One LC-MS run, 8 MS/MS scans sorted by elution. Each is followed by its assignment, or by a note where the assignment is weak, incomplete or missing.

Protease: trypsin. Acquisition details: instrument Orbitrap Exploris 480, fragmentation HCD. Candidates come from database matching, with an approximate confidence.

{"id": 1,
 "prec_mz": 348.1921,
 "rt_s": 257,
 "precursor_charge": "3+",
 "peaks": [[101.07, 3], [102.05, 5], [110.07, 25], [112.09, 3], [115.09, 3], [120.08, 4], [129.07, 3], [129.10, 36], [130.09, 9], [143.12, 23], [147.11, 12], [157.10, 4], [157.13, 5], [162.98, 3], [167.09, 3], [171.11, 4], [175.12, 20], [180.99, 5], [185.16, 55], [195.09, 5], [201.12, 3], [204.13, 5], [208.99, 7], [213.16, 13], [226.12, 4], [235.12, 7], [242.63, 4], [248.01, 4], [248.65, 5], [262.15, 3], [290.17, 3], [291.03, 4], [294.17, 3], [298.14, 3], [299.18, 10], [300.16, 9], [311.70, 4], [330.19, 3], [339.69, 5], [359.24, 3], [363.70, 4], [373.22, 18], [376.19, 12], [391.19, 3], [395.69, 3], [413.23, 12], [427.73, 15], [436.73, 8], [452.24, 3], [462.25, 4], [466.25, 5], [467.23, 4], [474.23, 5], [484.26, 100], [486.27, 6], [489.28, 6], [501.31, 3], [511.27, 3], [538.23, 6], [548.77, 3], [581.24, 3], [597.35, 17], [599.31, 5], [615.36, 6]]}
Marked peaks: 143.12 -> a2, 175.12 -> y1, 373.22 -> y3, 597.35 -> y5-H2O, 427.73 -> y7-H2O²⁺, 299.18 -> y5-H2O²⁺, 436.73 -> y7²⁺, 486.27 -> y8²⁺, 615.36 -> y5, 171.11 -> b2, 363.70 -> y6-NH3²⁺, 112.09 -> imm(R-NH3), 101.07 -> imm(Q), 501.31 -> y4
Putative peptide: AVQ(+0.98)QNKPTR, 55%; else AVQQ(+0.98)NKPTR, 40%; else AVQQN(+0.98)KPTR, 5%
These differ only in where the modification sits.

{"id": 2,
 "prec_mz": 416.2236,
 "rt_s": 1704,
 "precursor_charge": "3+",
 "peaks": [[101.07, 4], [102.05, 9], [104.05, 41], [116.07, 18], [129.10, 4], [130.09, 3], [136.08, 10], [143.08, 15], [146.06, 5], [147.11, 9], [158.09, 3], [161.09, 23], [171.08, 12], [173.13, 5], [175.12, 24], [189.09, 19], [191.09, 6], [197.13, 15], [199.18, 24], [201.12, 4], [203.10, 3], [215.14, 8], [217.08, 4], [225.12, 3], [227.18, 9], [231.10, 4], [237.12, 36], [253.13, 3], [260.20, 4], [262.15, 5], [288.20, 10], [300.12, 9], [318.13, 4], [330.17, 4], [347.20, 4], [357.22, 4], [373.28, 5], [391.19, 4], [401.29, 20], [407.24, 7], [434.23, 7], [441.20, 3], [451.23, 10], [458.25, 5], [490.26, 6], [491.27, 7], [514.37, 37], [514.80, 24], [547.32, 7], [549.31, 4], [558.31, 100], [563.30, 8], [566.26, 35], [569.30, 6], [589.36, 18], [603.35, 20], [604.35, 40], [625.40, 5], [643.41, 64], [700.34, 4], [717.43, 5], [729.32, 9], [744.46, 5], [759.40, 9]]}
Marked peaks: 558.31 -> y10²⁺, 104.05 -> imm(M), 175.12 -> y1, 514.80 -> y9²⁺, 759.40 -> y7, 547.32 -> y5, 434.23 -> y4, 191.09 -> a2, 458.25 -> y8²⁺, 549.31 -> y10-H2O²⁺, 700.34 -> b6, 347.20 -> y3, 357.22 -> SLR internal, 158.09 -> y1-NH3
Putative peptide: MSLRPDLSTAR, 99%

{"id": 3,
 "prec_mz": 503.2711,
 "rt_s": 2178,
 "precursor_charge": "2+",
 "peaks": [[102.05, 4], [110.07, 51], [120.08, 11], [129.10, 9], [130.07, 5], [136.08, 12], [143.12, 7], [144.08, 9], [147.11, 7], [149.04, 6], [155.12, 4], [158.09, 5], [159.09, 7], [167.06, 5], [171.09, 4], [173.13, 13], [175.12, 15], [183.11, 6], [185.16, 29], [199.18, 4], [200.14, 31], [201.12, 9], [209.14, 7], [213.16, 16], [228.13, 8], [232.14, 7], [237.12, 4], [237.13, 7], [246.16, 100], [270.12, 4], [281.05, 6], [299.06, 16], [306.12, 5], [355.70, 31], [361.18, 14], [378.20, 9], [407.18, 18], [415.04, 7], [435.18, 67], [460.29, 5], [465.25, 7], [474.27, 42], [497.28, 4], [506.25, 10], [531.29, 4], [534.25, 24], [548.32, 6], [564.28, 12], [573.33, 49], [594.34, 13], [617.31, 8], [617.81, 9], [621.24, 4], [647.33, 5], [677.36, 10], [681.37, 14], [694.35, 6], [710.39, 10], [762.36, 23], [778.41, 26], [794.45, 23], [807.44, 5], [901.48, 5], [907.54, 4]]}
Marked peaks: 200.14 -> a2, 778.41 -> y7, 564.28 -> y5, 677.36 -> y6, 129.10 -> y1-H2O, 378.20 -> y4, 228.13 -> b2, 147.11 -> y1, 159.09 -> imm(W)
Putative peptide: NLTLWSGSK, 80%

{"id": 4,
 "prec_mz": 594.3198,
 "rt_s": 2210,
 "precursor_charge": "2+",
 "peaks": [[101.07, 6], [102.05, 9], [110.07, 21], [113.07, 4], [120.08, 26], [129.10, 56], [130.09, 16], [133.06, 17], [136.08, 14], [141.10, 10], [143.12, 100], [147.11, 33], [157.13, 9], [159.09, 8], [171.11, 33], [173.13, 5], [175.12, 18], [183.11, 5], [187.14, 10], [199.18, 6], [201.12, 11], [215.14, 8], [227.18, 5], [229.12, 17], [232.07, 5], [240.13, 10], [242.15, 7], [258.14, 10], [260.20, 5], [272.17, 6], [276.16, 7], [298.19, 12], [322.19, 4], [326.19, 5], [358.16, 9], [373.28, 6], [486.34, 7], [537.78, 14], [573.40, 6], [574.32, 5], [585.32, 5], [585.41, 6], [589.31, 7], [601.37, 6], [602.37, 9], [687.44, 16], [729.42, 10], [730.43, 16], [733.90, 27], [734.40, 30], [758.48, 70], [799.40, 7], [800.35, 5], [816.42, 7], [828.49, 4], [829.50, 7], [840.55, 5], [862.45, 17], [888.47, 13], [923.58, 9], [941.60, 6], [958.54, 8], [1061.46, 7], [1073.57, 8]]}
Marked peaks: nothing assigned
Putative peptide: none found

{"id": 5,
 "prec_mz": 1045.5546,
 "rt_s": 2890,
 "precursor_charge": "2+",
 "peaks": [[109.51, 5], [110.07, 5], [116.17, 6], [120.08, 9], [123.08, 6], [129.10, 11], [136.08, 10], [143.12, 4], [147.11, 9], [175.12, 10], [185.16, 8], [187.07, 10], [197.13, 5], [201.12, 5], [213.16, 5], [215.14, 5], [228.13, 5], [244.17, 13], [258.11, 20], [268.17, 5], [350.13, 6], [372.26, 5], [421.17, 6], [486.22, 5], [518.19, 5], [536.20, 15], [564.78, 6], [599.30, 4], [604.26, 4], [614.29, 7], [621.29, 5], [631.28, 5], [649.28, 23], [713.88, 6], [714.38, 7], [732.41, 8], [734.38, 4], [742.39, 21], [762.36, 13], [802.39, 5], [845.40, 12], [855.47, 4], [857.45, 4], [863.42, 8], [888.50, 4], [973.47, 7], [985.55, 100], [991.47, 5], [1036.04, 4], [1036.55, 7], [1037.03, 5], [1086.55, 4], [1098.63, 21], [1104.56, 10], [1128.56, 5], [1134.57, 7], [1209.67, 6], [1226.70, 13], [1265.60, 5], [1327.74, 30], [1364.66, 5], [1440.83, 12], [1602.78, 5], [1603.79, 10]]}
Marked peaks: 985.55 -> y9, 1327.74 -> y12, 649.28 -> b6, 1098.63 -> y10, 258.11 -> b3, 536.20 -> b5, 762.36 -> b7, 244.17 -> y2, 1226.70 -> y11, 845.40 -> b8-H2O, 1440.83 -> y13, 129.10 -> y1-H2O, 1104.56 -> b10, 187.07 -> b2, 136.08 -> imm(Y), 147.11 -> y1, 732.41 -> y6, 863.42 -> b8, 1036.55 -> p-NH3²⁺, 973.47 -> b9-H2O, 421.17 -> b4, 1209.67 -> y11-NH3, 350.13 -> AYD internal, 518.19 -> b5-H2O, 621.29 -> a6, 991.47 -> b9, 201.12 -> VT internal, 372.26 -> y3, 268.17 -> IPG internal, 197.13 -> LT-H2O internal, 215.14 -> LT internal, 631.28 -> b6-H2O, 1036.04 -> p-H2O²⁺, 888.50 -> y8, 1086.55 -> b10-H2O
Putative peptide: DAAYDLLTQIPGVTC(+57.02)VKPK at M+1, 99%

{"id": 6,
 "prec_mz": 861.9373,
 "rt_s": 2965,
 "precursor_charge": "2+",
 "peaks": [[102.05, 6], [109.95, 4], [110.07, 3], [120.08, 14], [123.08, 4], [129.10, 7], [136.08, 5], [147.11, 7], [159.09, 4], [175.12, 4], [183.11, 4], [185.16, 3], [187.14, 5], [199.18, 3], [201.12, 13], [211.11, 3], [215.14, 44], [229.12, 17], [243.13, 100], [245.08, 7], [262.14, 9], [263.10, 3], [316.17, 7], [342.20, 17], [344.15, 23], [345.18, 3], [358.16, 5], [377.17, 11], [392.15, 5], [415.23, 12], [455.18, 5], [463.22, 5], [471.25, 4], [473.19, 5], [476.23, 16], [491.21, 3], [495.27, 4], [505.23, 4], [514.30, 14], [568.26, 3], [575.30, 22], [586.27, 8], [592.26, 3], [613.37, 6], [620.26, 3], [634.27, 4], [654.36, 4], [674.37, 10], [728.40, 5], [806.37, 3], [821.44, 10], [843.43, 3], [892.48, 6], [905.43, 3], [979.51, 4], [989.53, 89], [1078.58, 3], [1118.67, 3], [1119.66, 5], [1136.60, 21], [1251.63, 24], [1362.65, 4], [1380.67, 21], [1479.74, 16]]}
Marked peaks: 243.13 -> b2, 989.53 -> y9, 215.14 -> a2, 1251.63 -> y11, 344.15 -> VED internal, 575.30 -> y5, 1136.60 -> y10, 1380.67 -> y12, 229.12 -> EV internal, 342.20 -> b3, 476.23 -> y4, 1479.74 -> y13, 120.08 -> imm(F), 514.30 -> PAFVV internal, 201.12 -> EV-CO internal, 415.23 -> PAFV internal, 377.17 -> y3, 674.37 -> y6, 821.44 -> y7, 262.14 -> y2, 586.27 -> b5, 129.10 -> y1-H2O, 147.11 -> y1, 316.17 -> FPA internal, 245.08 -> ED internal, 892.48 -> y8, 613.37 -> PAFVVV internal, 102.05 -> imm(E), 473.19 -> EVED internal, 392.15 -> EDF internal, 358.16 -> EVE internal, 495.27 -> y9²⁺, 471.25 -> b4, 1362.65 -> y12-H2O, 491.21 -> VEDF internal, 568.26 -> b5-H2O, 263.10 -> DF internal, 211.11 -> EV-H2O internal
Putative peptide: IEVEDFPAFVVVDDK at M+1, 99%

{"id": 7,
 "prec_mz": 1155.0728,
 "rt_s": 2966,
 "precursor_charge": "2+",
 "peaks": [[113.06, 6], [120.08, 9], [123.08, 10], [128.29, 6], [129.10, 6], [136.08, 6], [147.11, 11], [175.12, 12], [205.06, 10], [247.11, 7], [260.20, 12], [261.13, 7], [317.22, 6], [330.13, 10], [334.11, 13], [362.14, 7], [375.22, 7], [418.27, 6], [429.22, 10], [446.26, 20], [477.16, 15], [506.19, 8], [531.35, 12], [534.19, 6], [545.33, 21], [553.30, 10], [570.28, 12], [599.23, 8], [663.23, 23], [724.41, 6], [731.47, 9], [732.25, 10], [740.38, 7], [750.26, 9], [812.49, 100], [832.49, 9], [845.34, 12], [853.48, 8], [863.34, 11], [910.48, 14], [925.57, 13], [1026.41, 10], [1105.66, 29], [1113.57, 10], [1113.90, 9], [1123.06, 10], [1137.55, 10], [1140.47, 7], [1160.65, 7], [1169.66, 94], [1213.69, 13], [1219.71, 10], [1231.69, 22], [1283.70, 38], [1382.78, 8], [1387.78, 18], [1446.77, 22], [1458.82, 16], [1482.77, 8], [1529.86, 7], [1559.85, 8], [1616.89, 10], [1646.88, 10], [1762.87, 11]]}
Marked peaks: 1231.69 -> y12, 1387.78 -> y14, 1458.82 -> y15, 1213.69 -> y12-H2O, 260.20 -> y2, 531.35 -> y5, 147.11 -> y1, 1616.89 -> y17, 731.47 -> y7, 506.19 -> b5, 362.14 -> b3, 1160.65 -> y11, 1529.86 -> y16, 129.10 -> y1-H2O, 418.27 -> y4, 317.22 -> y3
Putative peptide: DVM(+15.99)GSWSAAGVADQSVTVLTGIK at M+1, 90%

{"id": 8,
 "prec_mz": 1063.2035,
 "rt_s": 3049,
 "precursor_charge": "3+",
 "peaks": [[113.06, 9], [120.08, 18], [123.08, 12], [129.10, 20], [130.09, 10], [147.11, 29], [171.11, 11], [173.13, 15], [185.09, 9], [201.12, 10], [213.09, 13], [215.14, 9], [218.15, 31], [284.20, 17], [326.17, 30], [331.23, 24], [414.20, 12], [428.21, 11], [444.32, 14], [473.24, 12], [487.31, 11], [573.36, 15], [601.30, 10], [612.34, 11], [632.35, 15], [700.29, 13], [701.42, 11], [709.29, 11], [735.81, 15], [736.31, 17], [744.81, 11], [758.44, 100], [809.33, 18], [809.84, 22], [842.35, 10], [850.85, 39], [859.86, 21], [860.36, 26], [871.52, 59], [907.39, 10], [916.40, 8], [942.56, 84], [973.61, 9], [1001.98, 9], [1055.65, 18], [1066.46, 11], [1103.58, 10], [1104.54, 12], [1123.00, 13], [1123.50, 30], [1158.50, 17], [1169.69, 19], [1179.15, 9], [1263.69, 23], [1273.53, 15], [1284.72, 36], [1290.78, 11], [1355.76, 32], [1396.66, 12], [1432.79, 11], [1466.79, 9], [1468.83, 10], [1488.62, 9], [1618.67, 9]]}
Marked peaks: 758.44 -> y7, 942.56 -> y9, 871.52 -> y8, 850.85 -> b15-H2O²⁺, 1284.72 -> y12, 1355.76 -> y13, 218.15 -> y2, 1123.50 -> b20²⁺ M+1, 326.17 -> b3, 147.11 -> y1, 860.36 -> b15²⁺ M+1, 331.23 -> y3, 809.84 -> b14²⁺ M+1, 859.86 -> b15²⁺, 129.10 -> y1-H2O, 1169.69 -> y11, 809.33 -> b14²⁺, 120.08 -> imm(F), 1055.65 -> y10, 1158.50 -> b9, 736.31 -> b13-NH3²⁺, 573.36 -> y5, 1273.53 -> b10, 735.81 -> b13-H2O²⁺, 444.32 -> y4, 213.09 -> b2, 1123.00 -> b20²⁺, 700.29 -> b12-H2O²⁺, 414.20 -> LADN internal, 473.24 -> b4, 171.11 -> IG internal, 709.29 -> b12²⁺, 1066.46 -> b19²⁺, 701.42 -> y6, 428.21 -> IGQE internal, 744.81 -> b13²⁺, 130.09 -> y1-NH3, 1468.83 -> y14, 907.39 -> b16-H2O²⁺, 601.30 -> b5, 201.12 -> y2-NH3, 185.09 -> a2, 215.14 -> TL internal, 1488.62 -> b13, 916.40 -> b16²⁺
Putative peptide: N(+0.98)PLFQSHM(+15.99)WDGSAETLADNLAIGQELLAK at M+1, 90%